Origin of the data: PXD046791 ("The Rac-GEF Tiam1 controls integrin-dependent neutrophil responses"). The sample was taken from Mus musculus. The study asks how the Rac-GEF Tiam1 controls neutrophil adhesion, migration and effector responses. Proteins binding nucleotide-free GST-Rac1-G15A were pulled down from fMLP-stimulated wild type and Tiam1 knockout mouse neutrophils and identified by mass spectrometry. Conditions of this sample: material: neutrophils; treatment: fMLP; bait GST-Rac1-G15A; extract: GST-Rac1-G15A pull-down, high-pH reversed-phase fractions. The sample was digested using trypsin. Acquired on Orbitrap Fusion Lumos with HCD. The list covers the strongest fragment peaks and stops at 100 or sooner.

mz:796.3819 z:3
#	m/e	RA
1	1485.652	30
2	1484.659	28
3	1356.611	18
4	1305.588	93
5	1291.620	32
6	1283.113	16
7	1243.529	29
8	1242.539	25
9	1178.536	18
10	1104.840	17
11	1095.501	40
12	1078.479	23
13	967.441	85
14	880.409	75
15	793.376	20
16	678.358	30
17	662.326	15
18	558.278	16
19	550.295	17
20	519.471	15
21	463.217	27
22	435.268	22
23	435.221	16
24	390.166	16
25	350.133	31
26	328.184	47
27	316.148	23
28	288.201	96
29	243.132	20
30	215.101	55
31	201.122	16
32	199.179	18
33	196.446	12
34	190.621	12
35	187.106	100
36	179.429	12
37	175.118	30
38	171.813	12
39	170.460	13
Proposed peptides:
  DVLFSDLIELM[Oxidation]QSSDQDFLR	high
PTMs: oxidation on M11 | Calculated mass: 2386.1362 Da | Error: -5.2 ppm | Bond coverage: 13 of 19 | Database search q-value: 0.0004 | Order not fixed by the main ion series: D1-V2, F4-I8, E9-L10
Annotated peaks: 187.106 -> a2; 288.201 -> y2; 967.441 -> y8; 880.409 -> y7; 215.101 -> b2; 328.184 -> b3; 1095.501 -> y9; 1291.620 -> y11-CH4SO; 350.133 -> int. FSD; 175.118 -> y1; 678.358 -> y5; 1485.652 -> y12 isotope; 1484.659 -> y12; 463.217 -> int. LFSD; 1242.539 -> y10; 1078.479 -> y9-NH3; 316.148 -> int. SDL; 435.268 -> y3; 243.132 -> int. IE; 793.376 -> y6; 1178.536 -> y10-CH4SO; 550.295 -> y4; 390.166 -> int. ELM[Oxidation]